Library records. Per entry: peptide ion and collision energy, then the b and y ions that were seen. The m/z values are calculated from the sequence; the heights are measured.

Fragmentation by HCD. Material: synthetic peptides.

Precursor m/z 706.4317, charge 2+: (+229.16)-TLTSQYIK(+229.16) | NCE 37
331.218 0.68 (b1)
376.276 1.00 (y1)
444.302 0.38 (b2)
489.360 0.32 (y2)
545.350 0.27 (b3)
632.382 0.14 (b4)
652.423 0.27 (y3)
760.440 0.27 (b5)
780.482 0.05 (y4)
867.514 0.14 (y5)
923.504 0.19 (b6)
968.561 0.11 (y6)
1036.588 0.08 (b7)
1081.646 0.03 (y7)

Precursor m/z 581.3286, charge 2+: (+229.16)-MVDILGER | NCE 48
175.119 0.48 (y1)
304.162 0.04 (y2)
361.211 0.24 (b1)
460.279 0.11 (b2)
474.267 0.07 (y4)
575.306 1.00 (b3)
587.351 0.35 (y5)
688.390 0.15 (b4)
702.378 0.04 (y6)
801.446 0.05 (y7)
858.496 0.02 (b6)

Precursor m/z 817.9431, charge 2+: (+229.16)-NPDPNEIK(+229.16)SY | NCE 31
344.213 0.43 (b1)
441.266 0.04 (b2)
540.300 0.04 (y7++)
556.293 0.75 (b3)
626.371 0.14 (y3)
646.340 0.04 (y9++)
683.890 0.16 (b8++)
727.406 0.10 (b9++)
739.455 0.08 (y4)
868.498 0.04 (y5)
896.431 0.08 (b6)
982.541 0.02 (y6)
1009.515 0.06 (b7)
1079.593 1.00 (y7)
1194.620 0.04 (y8)
1291.673 0.39 (y9)

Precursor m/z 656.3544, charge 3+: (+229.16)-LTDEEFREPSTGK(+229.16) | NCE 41
343.254 0.38 (b1)
359.718 0.06 (y5++)
376.276 0.24 (y1)
433.297 0.38 (y2)
444.302 0.13 (b2)
502.290 0.06 (y7++)
534.345 0.35 (y3)
559.329 0.86 (b3)
560.795 0.26 (b7++)
575.825 0.47 (y8++)
621.377 0.38 (y4)
625.317 0.10 (b8++)
640.346 0.11 (y9++)
688.371 0.49 (b4)
704.867 0.37 (y10++)
718.430 1.00 (y5)
762.381 0.05 (y11++)
812.904 0.15 (y12++)
817.414 0.76 (b5)
847.472 0.22 (y6)
964.482 0.17 (b6)
1591.780 0.03 (b12)

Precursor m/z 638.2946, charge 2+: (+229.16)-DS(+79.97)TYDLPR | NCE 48
175.119 1.00 (y1)
272.172 0.54 (y2)
345.197 0.48 (b1)
385.256 0.77 (y3)
500.283 0.04 (y4)
512.195 0.02 (b2)
663.346 0.03 (y5)
764.394 0.02 (y6)

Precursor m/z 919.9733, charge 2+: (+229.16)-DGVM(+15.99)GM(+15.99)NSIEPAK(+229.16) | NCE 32
345.197 0.27 (b1)
376.276 0.26 (y1)
402.219 0.07 (b2)
447.313 0.03 (y2)
501.287 0.22 (b3)
544.366 1.00 (y3)
648.322 0.07 (b4)
673.408 0.24 (y4)
705.344 0.02 (b5)
786.492 0.09 (y5)
873.524 0.09 (y6)
966.422 0.02 (b7)
987.567 0.08 (y7)
1053.454 0.03 (b8)
1166.538 0.04 (b9)
1191.624 0.03 (y9)
1295.581 0.09 (b10)
1338.660 0.01 (y10)
1463.671 0.02 (b12)
1494.749 0.02 (y12)

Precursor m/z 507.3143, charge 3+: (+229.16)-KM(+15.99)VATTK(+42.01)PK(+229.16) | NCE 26
237.168 0.13 (y2++)
253.154 0.02 (b2++)
302.688 0.08 (b3++)
322.221 0.05 (y3++)
338.207 0.06 (b4++)
372.744 0.02 (y4++)
376.276 0.09 (y1)
388.731 0.05 (b5++)
423.268 0.04 (y5++)
439.254 0.01 (b6++)
473.328 1.00 (y2)
505.301 0.11 (b2)
524.307 0.07 (b7++)
604.369 0.04 (b3)
643.434 0.07 (y3)
675.406 0.06 (b4)
744.482 0.05 (y4)
776.454 0.03 (b5)
845.529 0.08 (y5)
877.501 0.04 (b6)
1047.607 0.02 (b7)

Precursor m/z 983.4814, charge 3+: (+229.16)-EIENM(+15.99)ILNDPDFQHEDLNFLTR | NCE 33
175.119 0.25 (y1)
276.167 0.14 (y2)
359.213 0.33 (b1)
389.251 0.15 (y3)
472.297 0.25 (b2)
536.319 0.15 (y4)
572.791 0.52 (y9++)
601.339 0.44 (b3)
650.362 0.21 (y5)
710.354 0.20 (y11++)
715.382 0.85 (b4)
763.446 0.65 (y6)
767.868 0.08 (y12++)
816.394 1.00 (y13++)
862.418 0.82 (b5)
873.908 0.05 (y14++)
878.473 0.64 (y7)
975.502 0.44 (b6)
1007.516 0.87 (y8)
1088.586 0.15 (b7)
1144.575 0.90 (y9)
1202.629 0.13 (b8)
1272.633 0.22 (y10)
1317.656 0.25 (b9)
1419.702 0.18 (y11)
1529.735 0.04 (b11)
1534.729 0.04 (y12)
1631.781 0.31 (y13)

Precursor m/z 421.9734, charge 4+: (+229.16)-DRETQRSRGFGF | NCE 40
166.086 1.00 (y1)
223.108 0.33 (y2)
251.153 0.32 (b2++)
315.674 0.16 (b3++)
339.188 0.07 (b6+++)
345.197 0.59 (b1)
366.198 0.15 (b4++)
368.198 0.07 (b7+++)
420.232 0.11 (b8+++)
430.227 0.15 (b5++)
439.239 0.11 (b9+++)
447.565 0.11 (y11+++)
477.749 0.09 (y8++)
488.262 0.12 (b10+++)
507.269 0.08 (b11+++)
508.278 0.16 (b6++)
528.273 0.17 (y9++)
551.794 0.23 (b7++)
583.299 0.04 (y5)
592.794 0.11 (y10++)
670.331 0.16 (y6)

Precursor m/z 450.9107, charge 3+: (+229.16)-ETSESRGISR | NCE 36
175.119 0.52 (y1)
262.151 0.14 (y2)
338.198 1.00 (y6++)
359.213 0.19 (b1)
432.257 0.47 (y4)
446.236 0.08 (y8++)
460.260 0.18 (b2)
488.749 0.08 (b7++)
496.760 0.27 (y9++)
545.291 0.08 (b8++)
547.292 0.30 (b3)
588.807 0.11 (b9++)
676.335 0.40 (b4)

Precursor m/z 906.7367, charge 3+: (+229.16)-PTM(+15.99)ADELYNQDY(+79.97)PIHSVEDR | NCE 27
175.119 0.56 (y1)
290.146 0.46 (y2)
371.678 0.45 (y6++)
419.188 0.26 (y3)
476.746 0.58 (y8++)
518.257 0.14 (y4)
598.261 0.88 (y9++)
605.289 0.77 (y5)
646.343 0.10 (b4)
655.774 0.23 (y10++)
719.804 0.19 (y11++)
742.348 0.54 (y6)
761.370 0.26 (b5)
776.825 0.71 (y12++)
855.432 0.12 (y7)
858.357 0.23 (y13++)
890.413 0.66 (b6)
952.485 0.99 (y8)
1003.497 1.00 (b7)
1057.461 0.31 (b15++)
1166.560 0.72 (b8)
1195.514 0.18 (y9)
1215.032 0.18 (b18++)
1272.546 0.16 (b19++)
1280.603 0.30 (b9)
1408.662 0.14 (b10)
1523.689 0.14 (b11)
1552.643 0.14 (y12)

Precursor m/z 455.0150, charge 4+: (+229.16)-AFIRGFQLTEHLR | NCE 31
175.119 0.33 (y1)
213.135 0.20 (y3++)
277.656 0.01 (y4++)
288.203 0.20 (y2)
301.207 0.04 (b1)
328.180 0.08 (y5++)
359.234 0.04 (b4++)
384.722 0.01 (y6++)
387.745 0.03 (b5++)
425.262 0.39 (y3)
448.276 0.11 (b2)
461.279 0.23 (b6++)
510.619 0.02 (b11+++)
525.308 1.00 (b7++)
554.305 0.39 (y4)
561.360 0.02 (b3)
581.850 0.30 (b8++)
632.374 0.15 (b9++)
655.352 0.28 (y5)
696.896 0.18 (b10++)
758.923 0.03 (y12++)
768.436 0.05 (y6)
1049.609 0.02 (b7)

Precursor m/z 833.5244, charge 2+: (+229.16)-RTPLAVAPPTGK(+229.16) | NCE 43
376.276 0.35 (y1)
386.271 0.47 (b1)
433.297 0.31 (y2)
434.284 0.08 (b6++)
469.803 0.07 (b7++)
487.319 0.07 (b2)
534.345 0.08 (y3)
631.398 0.42 (y4)
697.456 0.07 (b4)
728.450 1.00 (y5)
768.493 0.14 (b5)
799.488 0.17 (y6)
867.561 0.10 (b6)
898.556 0.03 (y7)
938.598 0.13 (b7)